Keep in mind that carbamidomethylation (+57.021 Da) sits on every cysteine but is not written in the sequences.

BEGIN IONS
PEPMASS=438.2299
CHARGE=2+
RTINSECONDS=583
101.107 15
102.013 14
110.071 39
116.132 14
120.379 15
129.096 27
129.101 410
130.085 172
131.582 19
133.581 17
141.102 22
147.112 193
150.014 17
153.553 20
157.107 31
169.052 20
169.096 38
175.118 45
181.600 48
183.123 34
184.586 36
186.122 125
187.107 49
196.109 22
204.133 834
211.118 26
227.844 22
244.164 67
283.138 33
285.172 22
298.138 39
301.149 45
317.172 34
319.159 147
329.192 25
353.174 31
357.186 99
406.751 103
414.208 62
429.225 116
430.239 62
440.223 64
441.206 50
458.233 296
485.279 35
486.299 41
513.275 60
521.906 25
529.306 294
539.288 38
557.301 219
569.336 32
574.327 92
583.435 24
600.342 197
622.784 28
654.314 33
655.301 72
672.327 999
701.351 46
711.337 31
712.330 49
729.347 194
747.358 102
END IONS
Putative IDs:
- RAETVDGK [98%]
Mods: none | Calculated monoisotopic mass: 874.4508 Da | Backbone bonds with an ion: 5 of 7 | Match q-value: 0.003 | Measured neutral mass: 874.445 Da
Peaks accounted for:
- y1, 147.112
- y2, 204.133
- y3, 319.159
- b3, 357.186
- b4, 458.233
- b5, 557.301
- b6, 672.327
- b7, 729.347
- y1-H2O, 129.101
- y1-NH3, 130.085
- y2-H2O, 186.122
- y2-NH3, 187.107
- y3-H2O, 301.149
- b2-NH3, 211.118
- b4-H2O, 440.223
- b4-NH3, 441.206
- b5-H2O, 539.288
- b6-H2O, 654.314
- b6-NH3, 655.301
- b7-H2O, 711.337
- a3, 329.192
- a4, 430.239
- a5, 529.306
- a7, 701.351
- precursor-H2O++, 429.225
- imm. K, 101.107

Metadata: Digestion was done with trypsin. The measurements used Orbitrap Fusion Lumos as the mass spectrometer and HCD for fragmentation.